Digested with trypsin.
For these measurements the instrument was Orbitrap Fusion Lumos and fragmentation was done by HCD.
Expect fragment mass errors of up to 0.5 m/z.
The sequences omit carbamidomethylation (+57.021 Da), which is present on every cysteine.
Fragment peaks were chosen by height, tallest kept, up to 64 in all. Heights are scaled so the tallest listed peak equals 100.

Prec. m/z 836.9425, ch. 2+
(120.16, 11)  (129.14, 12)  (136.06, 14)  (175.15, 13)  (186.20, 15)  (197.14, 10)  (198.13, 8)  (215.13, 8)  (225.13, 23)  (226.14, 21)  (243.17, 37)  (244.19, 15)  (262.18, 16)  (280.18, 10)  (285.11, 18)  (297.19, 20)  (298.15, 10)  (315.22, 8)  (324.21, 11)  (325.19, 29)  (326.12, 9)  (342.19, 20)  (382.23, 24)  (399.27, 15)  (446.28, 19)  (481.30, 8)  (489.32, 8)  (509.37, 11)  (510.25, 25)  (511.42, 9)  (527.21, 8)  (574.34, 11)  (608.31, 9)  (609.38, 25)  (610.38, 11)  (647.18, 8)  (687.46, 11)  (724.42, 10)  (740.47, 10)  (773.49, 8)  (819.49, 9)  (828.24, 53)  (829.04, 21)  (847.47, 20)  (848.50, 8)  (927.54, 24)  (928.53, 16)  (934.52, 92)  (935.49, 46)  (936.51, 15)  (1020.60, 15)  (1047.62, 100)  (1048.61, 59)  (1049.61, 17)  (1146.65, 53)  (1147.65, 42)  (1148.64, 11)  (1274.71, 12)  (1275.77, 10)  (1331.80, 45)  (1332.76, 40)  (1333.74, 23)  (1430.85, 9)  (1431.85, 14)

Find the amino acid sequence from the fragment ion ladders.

Neutral precursor mass: 1671.870 Da, from m/z 836.9425 at charge 2+.

y series, C-terminal end first, starting from the mass of water plus a proton (19.018):
y1 175.15: +156.13 = R
y2 262.18: +87.03 = S
y4 446.28: +184.10 = a gap that may be A + L/I, or P + S (this step gives no order)
y5 574.34: +128.06 = K/Q
y6 687.46: +113.12 = L/I
y7 847.47: +160.01 = C(+57.02)
y8 934.52: +87.05 = S
y9 1047.62: +113.10 = L/I
y10 1146.65: +99.03 = V
y11 1274.71: +128.06 = K/Q
y12 1331.80: +57.09 = G
y13 1430.85: +99.05 = V
MH+ exceeds the last y ion by 242.03, corresponding to a gap that may be E + L/I, or K/Q + N (this step gives no order)

From a start of one proton (1.007), the b ions read from the N-terminal end:
b2 243.17: +242.16 = a gap that may be E + L/I, or K/Q + N (this step gives no order)
b3 342.19: +99.02 = V
b4 399.27: +57.08 = G
b5 527.21: +127.94 = K/Q

These steps get as far as {242.16}VG(K/Q)VLSCL(K/Q){184.10}SR, leaving the gaps open. L = Leu or Ile.

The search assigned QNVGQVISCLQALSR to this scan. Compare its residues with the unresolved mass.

- QN: calculated 242.102, observed 242.16
- AL: calculated 184.121, observed 184.10
The peptide's calculated mass is 1671.873 Da.

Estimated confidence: 0.99
Peak identities: {"175.15": "y1", "262.18": "y2", "446.28": "y4", "574.34": "y5", "687.46": "y6", "847.47": "y7", "934.52": "y8", "1047.62": "y9", "1146.65": "y10", "1274.71": "y11", "1331.80": "y12", "1430.85": "y13", "243.17": "b2", "342.19": "b3", "399.27": "b4", "527.21": "b5", "225.13": "b2-H2O", "324.21": "b3-H2O", "325.19": "b3-NH3", "382.23": "b4-NH3", "509.37": "b5-H2O", "510.25": "b5-NH3", "608.31": "b6-H2O", "609.38": "b6-NH3", "215.13": "a2", "828.24": "parent-H2O++", "511.42": "b5-NH3 isotope", "610.38": "b6-NH3 isotope", "848.50": "y7 isotope", "935.49": "y8 isotope", "1048.61": "y9 isotope", "1147.65": "y10 isotope", "1275.77": "y11 isotope", "1332.76": "y12 isotope"}